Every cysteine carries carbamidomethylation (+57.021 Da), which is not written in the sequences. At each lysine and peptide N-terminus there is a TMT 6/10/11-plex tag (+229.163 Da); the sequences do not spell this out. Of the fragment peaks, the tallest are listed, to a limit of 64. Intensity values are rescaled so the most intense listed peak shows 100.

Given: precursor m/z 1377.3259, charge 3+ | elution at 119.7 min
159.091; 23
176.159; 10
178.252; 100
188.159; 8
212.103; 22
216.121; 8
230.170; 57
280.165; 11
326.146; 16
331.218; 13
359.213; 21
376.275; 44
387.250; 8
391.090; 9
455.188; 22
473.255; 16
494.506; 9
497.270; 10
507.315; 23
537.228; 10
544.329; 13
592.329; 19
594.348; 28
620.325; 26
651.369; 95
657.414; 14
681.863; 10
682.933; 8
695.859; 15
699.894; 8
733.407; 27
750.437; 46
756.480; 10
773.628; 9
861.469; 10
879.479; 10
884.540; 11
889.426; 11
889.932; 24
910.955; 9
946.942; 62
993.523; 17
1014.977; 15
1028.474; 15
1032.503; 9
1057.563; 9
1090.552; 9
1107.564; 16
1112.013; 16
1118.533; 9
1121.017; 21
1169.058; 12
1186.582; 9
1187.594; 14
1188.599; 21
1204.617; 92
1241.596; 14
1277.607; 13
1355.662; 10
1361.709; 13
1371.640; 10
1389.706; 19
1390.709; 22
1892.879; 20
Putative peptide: ENFIGRQWEICDDYPSLQAMGWPNNEVGSMK
Confidence in the match: 99%
Mods: only the fixed ones; Theoretical neutral mass: 4128.9538 Da; Bonds covered: 18 of 30; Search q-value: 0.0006; Source protein: Beta-crystallin A3 (CRYBA1, P11843); Precursor neutral mass: 4128.956 Da; Residues the ladder does not order: G5-E9, I10-D12, P15-G21
Peak assignments: 376.275 is y1, 507.315 is y2, 594.348 is y3, 651.369 is y4, 750.437 is y5, 879.479 is y6, 993.523 is y7, 497.270 is y7²⁺, 1107.564 is y8, 1204.617 is y9, 1390.709 is y10, 695.859 is y10²⁺, 359.213 is b1, 473.255 is b2, 620.325 is b3, 733.407 is b4, 1389.706 is b9, 889.426 is b12²⁺, 1892.879 is b13, 946.942 is b13²⁺, 1028.474 is b14²⁺, 861.469 is y6-H2O, 1187.594 is y9-NH3, 1057.563 is b7-NH3, 1112.013 is b16-NH3²⁺, 331.218 is a1, 592.329 is a3, 1361.709 is a9, 1371.640 is precursor-NH3³⁺, 212.103 is internal-PN, 326.146 is internal-PNN, 391.090 is internal-CDD, 455.188 is internal-PNNE, 159.091 is immonium W, 230.170 is cleaved tag, 889.932 is b12²⁺ iso1

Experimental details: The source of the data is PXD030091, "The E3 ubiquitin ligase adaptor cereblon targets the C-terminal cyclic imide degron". The study covers Homo sapiens and Bos taurus. Sample conditions: material: eye lens; extract: tryptic peptides, high-pH reversed-phase fraction; fraction: 4. enzyme=trypsin. Note that the data were acquired on Orbitrap Fusion Lumos with HCD fragmentation.